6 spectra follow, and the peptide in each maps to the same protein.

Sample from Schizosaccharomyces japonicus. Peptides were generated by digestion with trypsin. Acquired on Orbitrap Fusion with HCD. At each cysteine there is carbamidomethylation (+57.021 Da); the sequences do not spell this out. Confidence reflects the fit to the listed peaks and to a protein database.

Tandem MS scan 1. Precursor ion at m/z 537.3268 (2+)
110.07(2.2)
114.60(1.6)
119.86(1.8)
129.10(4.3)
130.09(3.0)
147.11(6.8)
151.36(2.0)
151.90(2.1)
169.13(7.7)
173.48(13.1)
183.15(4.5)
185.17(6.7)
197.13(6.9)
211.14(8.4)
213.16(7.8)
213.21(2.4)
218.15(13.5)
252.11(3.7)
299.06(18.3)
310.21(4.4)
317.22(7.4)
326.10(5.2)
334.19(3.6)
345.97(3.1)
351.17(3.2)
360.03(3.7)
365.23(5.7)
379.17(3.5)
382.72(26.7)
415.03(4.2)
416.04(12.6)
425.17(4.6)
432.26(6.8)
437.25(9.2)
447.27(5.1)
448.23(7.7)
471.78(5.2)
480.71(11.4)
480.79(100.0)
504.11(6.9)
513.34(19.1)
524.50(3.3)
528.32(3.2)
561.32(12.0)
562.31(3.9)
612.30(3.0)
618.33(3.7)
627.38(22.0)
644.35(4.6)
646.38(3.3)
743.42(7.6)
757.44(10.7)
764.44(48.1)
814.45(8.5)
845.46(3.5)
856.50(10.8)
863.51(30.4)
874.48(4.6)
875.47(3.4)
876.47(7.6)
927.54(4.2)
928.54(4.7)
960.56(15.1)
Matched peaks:
* 147.11 = y1 +K
* 218.15 = y2 +A
* 317.22 = y3 +V
* 513.34 = y5 +PV
* 627.38 = y6 +N
* 764.44 = y7 +H
* 382.72 = y7++
* 863.51 = y8 +V
* 432.26 = y8++
* 960.56 = y9 +P
* 480.79 = y9++
* 211.14 = b2 +IP
* 310.21 = b3 +V
* 447.27 = b4 +H
* 561.32 = b5 +N
* 757.44 = b7 +PV
* 856.50 = b8 +V
* 927.54 = b9 +A
* 129.10 = y1-H2O
* 130.09 = y1-NH3
* 183.15 = a2
* 528.32 = prec-H2O++
* 169.13 = internal PV-CO
* 197.13 = internal PV
* 252.11 = internal HN
* 334.19 = internal PVH
* 351.17 = internal VHN
* 448.23 = internal PVHN
* 644.35 = internal PVHNPV
* 110.07 = immonium H
* 928.54 = b9 M+1
Rank 1: IPVHNPVVAK (prob. 99%)

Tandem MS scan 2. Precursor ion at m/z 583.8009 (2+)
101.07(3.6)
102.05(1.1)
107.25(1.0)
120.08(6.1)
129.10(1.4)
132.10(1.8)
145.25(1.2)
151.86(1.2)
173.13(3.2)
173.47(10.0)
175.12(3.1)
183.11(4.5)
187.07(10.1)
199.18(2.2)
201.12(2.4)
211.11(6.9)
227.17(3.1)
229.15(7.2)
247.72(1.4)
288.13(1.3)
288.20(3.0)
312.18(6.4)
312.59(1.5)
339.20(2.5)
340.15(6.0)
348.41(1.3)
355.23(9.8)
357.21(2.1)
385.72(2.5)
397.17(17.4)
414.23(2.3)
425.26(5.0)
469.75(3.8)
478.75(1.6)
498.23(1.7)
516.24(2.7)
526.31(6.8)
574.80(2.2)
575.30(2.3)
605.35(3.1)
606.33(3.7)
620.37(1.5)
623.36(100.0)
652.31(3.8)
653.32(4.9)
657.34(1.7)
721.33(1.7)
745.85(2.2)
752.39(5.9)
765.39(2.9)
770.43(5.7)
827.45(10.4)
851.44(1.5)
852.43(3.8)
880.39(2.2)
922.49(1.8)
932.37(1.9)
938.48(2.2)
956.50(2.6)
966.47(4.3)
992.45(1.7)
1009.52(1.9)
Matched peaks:
* 175.12 = y1 +R
* 288.20 = y2 +L
* 425.26 = y3 +H
* 526.31 = y4 +T
* 623.36 = y5 +P
* 312.18 = y5++
* 770.43 = y6 +F
* 385.72 = y6++
* 827.45 = y7 +G
* 414.23 = y7++
* 956.50 = y8 +E
* 478.75 = y8++
* 211.11 = b2 +[Gln->pyro-Glu]-QV
* 340.15 = b3 +E
* 397.17 = b4 +G
* 605.35 = y5-H2O
* 606.33 = y5-NH3
* 938.48 = y8-H2O
* 469.75 = y8-H2O++
* 183.11 = a2
* 574.80 = prec-H2O++
* 187.07 = internal EG
* 101.07 = immonium Q
* 102.05 = immonium E
* 120.08 = immonium F
* 575.30 = prec-H2O++ M+1
Rank 1: [Gln->pyro-Glu]-QVEGFPTHLR (prob. 99%)

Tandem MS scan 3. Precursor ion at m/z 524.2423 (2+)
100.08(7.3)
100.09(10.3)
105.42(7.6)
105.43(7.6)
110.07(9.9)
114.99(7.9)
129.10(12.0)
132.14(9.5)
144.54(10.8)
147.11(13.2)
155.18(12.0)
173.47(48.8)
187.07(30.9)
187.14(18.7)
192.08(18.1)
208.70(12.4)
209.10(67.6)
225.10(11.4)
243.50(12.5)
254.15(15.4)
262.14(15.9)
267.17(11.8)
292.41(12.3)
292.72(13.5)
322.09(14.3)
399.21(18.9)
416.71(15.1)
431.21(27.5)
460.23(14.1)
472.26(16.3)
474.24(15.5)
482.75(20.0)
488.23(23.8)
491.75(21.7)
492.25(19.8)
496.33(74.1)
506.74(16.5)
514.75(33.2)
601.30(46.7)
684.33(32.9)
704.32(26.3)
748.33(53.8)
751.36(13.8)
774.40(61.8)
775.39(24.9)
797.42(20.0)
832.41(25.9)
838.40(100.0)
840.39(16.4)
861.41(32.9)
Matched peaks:
* 147.11 = y1 +K
* 472.26 = y4 +THS
* 601.30 = y5 +E
* 748.33 = y6 +M[Oxidation]
* 861.41 = y7 +L
* 431.21 = y7++
* 187.07 = b2 +GE
* 129.10 = y1-H2O
* 684.33 = y6-CH4SO
* 399.21 = y7-CH4SO++
* 492.25 = prec-CH4SO++
* 110.07 = immonium H
Rank 1: GELM[Oxidation]ETHSK (prob. 99%)

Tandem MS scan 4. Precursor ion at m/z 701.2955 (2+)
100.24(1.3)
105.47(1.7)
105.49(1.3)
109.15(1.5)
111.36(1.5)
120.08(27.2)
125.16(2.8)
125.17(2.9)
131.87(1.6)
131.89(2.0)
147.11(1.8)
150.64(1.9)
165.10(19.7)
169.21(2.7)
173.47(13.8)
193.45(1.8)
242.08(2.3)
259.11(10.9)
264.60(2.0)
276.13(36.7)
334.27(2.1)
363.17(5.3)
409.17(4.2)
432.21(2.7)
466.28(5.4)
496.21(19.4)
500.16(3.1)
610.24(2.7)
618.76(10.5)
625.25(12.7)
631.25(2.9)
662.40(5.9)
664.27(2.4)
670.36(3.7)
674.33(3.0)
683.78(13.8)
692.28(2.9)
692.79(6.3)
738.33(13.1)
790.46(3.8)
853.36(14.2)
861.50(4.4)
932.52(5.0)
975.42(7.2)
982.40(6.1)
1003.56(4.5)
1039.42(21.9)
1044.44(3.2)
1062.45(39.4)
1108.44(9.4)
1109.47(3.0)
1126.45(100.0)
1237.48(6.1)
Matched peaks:
* 147.11 = y1 +K
* 409.17 = y3 +M[Oxidation]D
* 496.21 = y4 +S
* 625.25 = y5 +E
* 738.33 = y6 +L
* 853.36 = y7 +D
* 982.40 = y8 +E
* 1039.42 = y9 +G
* 1126.45 = y10 +S
* 276.13 = b2 +FQ
* 363.17 = b3 +S
* 432.21 = y4-CH4SO
* 674.33 = y6-CH4SO
* 975.42 = y9-CH4SO
* 1062.45 = y10-CH4SO
* 1108.44 = y10-H2O
* 618.76 = y11-H2O++
* 259.11 = b2-NH3
* 692.28 = prec-H2O++
* 692.79 = prec-NH3++
* 120.08 = immonium F
Rank 1: FQSGEDLESM[Oxidation]DK (prob. 99%)

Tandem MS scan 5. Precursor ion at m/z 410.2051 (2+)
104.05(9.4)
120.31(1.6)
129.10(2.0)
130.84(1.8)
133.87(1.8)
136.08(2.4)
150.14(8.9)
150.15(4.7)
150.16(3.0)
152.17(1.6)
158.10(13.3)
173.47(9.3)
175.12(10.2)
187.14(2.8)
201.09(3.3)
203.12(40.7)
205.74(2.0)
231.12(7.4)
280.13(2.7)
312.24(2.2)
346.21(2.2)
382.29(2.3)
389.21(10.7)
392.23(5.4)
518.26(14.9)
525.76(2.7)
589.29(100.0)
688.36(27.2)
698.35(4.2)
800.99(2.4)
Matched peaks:
* 175.12 = y1 +R
* 389.21 = y3 +VD
* 518.26 = y4 +E
* 589.29 = y5 +A
* 688.36 = y6 +V
* 231.12 = b2 +MV
* 203.12 = a2
* 201.09 = internal AE
* 104.05 = immonium M
Rank 1: MVAEVDR (prob. 99%)

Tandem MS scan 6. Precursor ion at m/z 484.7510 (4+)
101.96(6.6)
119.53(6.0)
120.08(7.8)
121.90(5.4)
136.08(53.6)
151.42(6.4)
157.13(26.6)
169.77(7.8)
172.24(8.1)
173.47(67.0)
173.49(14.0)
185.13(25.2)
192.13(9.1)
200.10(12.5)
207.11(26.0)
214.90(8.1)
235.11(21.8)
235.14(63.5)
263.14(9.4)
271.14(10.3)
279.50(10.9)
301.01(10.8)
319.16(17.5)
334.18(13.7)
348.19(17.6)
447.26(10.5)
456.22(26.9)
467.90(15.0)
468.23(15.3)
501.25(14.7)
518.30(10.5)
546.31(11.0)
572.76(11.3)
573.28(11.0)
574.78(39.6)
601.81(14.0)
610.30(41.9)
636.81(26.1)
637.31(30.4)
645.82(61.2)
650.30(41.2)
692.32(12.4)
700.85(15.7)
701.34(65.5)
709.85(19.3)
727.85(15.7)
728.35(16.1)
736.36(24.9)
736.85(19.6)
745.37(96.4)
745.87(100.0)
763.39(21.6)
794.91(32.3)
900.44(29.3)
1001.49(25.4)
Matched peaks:
* 319.16 = y3 +GDK
* 456.22 = y4 +H
* 650.30 = y6 +GH
* 763.39 = y7 +L
* 900.44 = y8 +H
* 1001.49 = y9 +T
* 501.25 = y9++
* 574.78 = y10++ +F
* 610.30 = y11++ +A
* 645.82 = y12++ +A
* 709.85 = y13++ +Q
* 745.37 = y14++ +A
* 794.91 = y15++ +V
* 185.13 = b2 +IA
* 348.19 = b3 +Y
* 447.26 = b4 +V
* 518.30 = b5 +A
* 636.81 = y12-H2O++
* 637.31 = y12-NH3++
* 700.85 = y13-H2O++
* 701.34 = y13-NH3++
* 736.36 = y14-H2O++
* 736.85 = y14-NH3++
* 157.13 = a2
* 200.10 = internal AQ
* 207.11 = internal AY-CO
* 235.11 = internal AY
* 235.14 = internal YV-CO
* 263.14 = internal YV
* 271.14 = internal AQA
* 334.18 = internal AYV
* 120.08 = immonium F
* 136.08 = immonium Y
* 745.87 = y14++ M+1
Rank 1: IAYVAQAAFTHLGHHGDK (prob. 99%)

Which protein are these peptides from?
Elongation factor 3 (tef3, B6K119).

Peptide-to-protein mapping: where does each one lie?
IPVHNPVVAK (359-368), QVEGFPTHLR (485-494), IAYVAQAAFTHLGHHGDK (740-757), FQSGEDLESMDK (767-778), GELMETHSK (851-859), MVAEVDR (860-866).

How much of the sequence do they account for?
The peptides cover 66 of the 1048 residues, i.e. 6%.